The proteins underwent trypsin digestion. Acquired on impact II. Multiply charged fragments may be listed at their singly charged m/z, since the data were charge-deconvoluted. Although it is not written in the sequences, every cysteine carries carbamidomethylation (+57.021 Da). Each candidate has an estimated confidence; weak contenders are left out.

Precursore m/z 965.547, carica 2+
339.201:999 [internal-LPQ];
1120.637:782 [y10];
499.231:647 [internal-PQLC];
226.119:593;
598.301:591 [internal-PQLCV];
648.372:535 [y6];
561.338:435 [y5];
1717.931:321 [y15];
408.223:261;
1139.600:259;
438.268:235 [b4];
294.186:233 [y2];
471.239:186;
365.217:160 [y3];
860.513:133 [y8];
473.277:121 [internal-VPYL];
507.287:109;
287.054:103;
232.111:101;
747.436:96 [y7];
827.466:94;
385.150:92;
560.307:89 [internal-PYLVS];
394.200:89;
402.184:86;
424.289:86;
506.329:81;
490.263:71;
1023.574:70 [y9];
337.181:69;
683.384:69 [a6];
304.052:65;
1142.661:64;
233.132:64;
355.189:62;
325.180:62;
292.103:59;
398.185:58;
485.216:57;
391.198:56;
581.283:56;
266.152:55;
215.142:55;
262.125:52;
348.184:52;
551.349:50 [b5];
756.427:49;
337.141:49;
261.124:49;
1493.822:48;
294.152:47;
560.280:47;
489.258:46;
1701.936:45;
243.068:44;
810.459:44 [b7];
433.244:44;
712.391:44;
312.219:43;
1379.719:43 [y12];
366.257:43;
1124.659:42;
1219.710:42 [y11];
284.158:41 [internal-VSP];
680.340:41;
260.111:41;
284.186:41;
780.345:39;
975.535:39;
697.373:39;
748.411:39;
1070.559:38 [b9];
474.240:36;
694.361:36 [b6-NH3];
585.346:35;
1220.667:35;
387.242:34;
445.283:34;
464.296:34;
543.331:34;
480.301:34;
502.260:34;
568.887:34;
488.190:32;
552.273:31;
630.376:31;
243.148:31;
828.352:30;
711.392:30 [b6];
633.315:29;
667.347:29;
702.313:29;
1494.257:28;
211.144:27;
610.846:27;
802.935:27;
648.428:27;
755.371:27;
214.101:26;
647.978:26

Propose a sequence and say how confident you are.
VLPQLCVPYLVSPVAFK, probability 0.99

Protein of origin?
Acyl-coenzyme A oxidase (POX1, P13711), residues 387 to 403.

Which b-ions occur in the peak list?
b4, b5, b6, b7 and b9.